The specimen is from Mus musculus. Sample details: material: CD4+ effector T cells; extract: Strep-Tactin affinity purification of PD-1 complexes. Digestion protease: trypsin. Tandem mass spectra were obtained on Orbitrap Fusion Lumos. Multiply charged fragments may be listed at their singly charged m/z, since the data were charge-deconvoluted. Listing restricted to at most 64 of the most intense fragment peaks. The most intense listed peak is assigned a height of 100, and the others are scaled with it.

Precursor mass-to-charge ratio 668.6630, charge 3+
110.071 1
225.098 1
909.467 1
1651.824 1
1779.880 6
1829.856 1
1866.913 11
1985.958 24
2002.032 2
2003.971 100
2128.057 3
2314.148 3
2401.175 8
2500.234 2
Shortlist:
1. HSQAVEELADQLEQTKR + a sodium ion in place of a proton (+21.982 Da) (site open) - toss-up
Precursor neutral mass: 2002.967 Da
Assigned peaks:
110.071	Imm-H
225.098	b2
1651.824	y14
1779.880	y15
1829.856	b16
1866.913	y16
2003.971	precursor